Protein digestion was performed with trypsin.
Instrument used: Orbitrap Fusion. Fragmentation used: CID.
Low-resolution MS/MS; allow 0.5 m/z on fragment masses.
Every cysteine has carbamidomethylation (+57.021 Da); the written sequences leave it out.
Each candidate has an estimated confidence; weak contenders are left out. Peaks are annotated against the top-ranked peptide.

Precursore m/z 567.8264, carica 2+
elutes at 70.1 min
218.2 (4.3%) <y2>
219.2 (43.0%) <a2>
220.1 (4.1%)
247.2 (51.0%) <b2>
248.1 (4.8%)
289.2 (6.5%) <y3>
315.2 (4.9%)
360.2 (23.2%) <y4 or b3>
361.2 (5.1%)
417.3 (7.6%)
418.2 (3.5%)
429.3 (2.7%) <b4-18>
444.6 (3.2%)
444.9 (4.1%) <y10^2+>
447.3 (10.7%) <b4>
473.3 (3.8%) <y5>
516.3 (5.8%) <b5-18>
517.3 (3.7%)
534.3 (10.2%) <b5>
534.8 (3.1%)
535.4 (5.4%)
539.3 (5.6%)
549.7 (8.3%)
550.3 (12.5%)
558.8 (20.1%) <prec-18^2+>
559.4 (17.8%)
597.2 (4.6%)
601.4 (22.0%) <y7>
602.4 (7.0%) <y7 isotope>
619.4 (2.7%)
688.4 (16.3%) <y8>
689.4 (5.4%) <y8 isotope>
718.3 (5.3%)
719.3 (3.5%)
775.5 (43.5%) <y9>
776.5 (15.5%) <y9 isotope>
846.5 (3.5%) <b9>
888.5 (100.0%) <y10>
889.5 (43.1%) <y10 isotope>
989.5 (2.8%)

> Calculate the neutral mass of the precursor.
Take the m/z, subtract 1.00728, multiply what remains by 2, and you get 1133.638 Da.

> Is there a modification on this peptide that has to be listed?
None to report.

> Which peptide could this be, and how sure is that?
1. FVLSSGAIAAAK (confidence 0.99)

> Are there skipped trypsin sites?
No missed cleavages.

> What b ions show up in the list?
b2, b4, b5 and b9.

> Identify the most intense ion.
m/z 888.5 = y10; the last 10 residues (LSSGAIAAAK), charge 1+.

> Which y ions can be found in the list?
y2, y3, y5, y7, y8, y9 and y10.